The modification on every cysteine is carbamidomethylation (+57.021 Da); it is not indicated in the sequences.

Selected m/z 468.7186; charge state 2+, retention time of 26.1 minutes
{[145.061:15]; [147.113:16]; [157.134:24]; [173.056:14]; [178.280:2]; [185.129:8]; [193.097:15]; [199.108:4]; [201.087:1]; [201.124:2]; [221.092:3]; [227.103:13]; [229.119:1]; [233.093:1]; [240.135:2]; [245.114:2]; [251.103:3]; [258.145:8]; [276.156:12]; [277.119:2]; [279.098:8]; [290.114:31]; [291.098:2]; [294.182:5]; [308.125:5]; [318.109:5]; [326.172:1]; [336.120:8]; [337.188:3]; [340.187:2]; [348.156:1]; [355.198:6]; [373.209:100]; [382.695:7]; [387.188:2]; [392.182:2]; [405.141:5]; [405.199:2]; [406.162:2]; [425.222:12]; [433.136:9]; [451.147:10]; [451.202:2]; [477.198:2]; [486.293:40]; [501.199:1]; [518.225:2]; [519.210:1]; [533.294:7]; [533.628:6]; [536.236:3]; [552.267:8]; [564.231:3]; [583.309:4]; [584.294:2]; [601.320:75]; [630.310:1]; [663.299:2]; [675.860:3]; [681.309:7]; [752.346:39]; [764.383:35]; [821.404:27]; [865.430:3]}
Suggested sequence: N(deam)GYDLPEK
Posterior probability: 99%
Alternatives: none found
PTMs: deamidation on N1
Elemental formula: C41H61N9O16
Monoisotopic mass: 935.4236 Da
Intensity explained: 71%
Cleavages seen: 7 of 7
Order not fixed by the main ion series: none
Fragment ions:
mz,ion
147.113,y1
276.156,y2
373.209,y3
486.293,y4
601.320,y5
764.383,y6
382.695,y6++
821.404,y7
173.056,b2
336.120,b3
451.147,b4
564.231,b5
258.145,y2-H2O
355.198,y3-H2O
583.309,y5-H2O
584.294,y5-NH3
318.109,b3-H2O
433.136,b4-H2O
145.061,a2
308.125,a3
536.236,a5
193.097,int. GY-CO
199.108,int. PE-CO
201.124,int. DL-CO
221.092,int. GY
227.103,int. PE
229.119,int. DL
251.103,int. YD-CO
279.098,int. YD
326.172,int. DLP
340.187,int. LPE
392.182,int. YDL

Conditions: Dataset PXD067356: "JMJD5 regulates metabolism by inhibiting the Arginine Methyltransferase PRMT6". Organisms in this study: Homo sapiens and Mus musculus. Conditions of this sample: genotype: JMJD5 wild type. Protein cleavage by trypsin. Spectra from Orbitrap Fusion Lumos, fragmentation method HCD.